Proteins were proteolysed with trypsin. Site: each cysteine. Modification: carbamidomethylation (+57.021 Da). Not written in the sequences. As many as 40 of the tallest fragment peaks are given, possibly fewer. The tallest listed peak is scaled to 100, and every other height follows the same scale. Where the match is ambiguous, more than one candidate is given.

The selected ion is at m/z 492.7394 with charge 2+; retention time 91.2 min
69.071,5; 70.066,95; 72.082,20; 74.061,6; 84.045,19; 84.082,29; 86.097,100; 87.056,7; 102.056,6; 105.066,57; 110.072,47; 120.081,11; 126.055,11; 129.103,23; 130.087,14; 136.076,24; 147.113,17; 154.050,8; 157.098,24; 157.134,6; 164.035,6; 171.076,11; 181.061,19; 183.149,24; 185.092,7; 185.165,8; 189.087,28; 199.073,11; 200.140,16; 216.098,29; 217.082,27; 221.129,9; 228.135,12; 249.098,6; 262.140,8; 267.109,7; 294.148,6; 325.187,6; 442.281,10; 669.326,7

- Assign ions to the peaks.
  147.113 (y1), 294.148 (y2), 669.326 (y5), 217.082 (b2), 129.103 (y1-H2O), 130.087 (y1-NH3), 199.073 (b2-H2O), 189.087 (a2), 72.082 (imm. V), 84.045 (imm. E-H2O), 84.082 (imm. K-NH3), 86.097 (imm. L/I), 102.056 (imm. E), 120.081 (imm. F)

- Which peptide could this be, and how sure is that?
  {"SEVDFLM[Oxidation]K": "99%"}

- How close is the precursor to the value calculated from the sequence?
  theoretical_mz=492.7390; error=+0.9 ppm.

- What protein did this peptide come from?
  Isoprenyl transferase (uppS, P55984, Helicobacter pylori), residues 67 to 74.